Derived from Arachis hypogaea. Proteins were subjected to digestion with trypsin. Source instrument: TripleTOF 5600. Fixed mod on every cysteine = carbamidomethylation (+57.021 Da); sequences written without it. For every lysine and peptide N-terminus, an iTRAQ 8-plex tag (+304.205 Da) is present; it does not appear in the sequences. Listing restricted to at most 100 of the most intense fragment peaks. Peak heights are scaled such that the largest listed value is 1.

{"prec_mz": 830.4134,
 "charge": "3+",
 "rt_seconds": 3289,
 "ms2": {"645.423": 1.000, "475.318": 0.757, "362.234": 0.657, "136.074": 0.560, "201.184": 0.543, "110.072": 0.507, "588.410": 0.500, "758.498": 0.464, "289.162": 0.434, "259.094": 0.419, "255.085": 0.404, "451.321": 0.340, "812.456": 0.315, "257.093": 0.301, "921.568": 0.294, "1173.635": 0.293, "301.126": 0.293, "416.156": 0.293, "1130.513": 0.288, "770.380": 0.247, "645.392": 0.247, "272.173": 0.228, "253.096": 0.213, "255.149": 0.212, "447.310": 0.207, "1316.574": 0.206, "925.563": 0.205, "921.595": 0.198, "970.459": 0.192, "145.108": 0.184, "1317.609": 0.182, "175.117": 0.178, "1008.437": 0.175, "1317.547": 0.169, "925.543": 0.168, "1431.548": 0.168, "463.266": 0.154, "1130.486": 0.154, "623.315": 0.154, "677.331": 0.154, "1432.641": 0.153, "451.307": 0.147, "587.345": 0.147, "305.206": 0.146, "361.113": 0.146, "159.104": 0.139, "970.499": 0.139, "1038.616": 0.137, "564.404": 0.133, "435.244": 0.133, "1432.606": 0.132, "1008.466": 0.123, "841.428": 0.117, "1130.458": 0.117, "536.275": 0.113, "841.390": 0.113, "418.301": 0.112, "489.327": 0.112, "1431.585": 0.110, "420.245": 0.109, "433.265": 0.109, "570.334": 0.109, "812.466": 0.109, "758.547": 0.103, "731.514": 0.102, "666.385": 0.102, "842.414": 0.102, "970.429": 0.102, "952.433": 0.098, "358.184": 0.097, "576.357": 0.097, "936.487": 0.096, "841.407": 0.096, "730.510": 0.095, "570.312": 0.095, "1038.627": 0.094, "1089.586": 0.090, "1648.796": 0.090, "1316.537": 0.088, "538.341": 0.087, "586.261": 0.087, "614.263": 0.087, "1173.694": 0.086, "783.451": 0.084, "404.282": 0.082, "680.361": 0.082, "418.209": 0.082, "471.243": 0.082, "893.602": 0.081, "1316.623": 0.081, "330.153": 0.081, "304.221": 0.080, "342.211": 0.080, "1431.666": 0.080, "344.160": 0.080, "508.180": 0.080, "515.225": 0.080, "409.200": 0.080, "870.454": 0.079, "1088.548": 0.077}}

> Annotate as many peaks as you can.
  175.12 y1 +R
  272.17 y2 +P
  435.24 y3 +Y
  536.28 y4 +T
  623.32 y5 +S
  770.38 y6 +F
  841.43 y7 +A
  970.46 y8 +E
  1130.49 y9 +C
  1316.57 y10 +W
  1431.59 y11 +D
  362.23 b1 +G
  475.32 b2 +L
  588.41 b3 +I
  645.42 b4 +G
  758.50 b5 +I
  921.57 b6 +Y
  1173.64 b8 +HD
  680.36 b9++ +W
  1648.80 b11 +CE
  255.15 y2-NH3
  418.21 y3-NH3
  730.51 a5
  361.11 internal-CEA
  416.16 internal-YHD
  110.07 imm. H
  136.07 imm. Y

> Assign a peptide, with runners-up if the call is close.
GLIGIYHDWCEAFSTYPR
P(correct): 99%

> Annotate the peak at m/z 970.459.
You are looking at y8 at m/z 970.459, which corresponds to the last 8 residues (EAFSTYPR), charge 1+.

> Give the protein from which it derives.
Methyltransferase (Ahy_B03g062566, A0A444ZUP3), residues 500 to 517 (shared; other genes: 8).

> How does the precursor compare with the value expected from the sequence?
With a calculated m/z of 830.4123, the error comes to +1.3 ppm.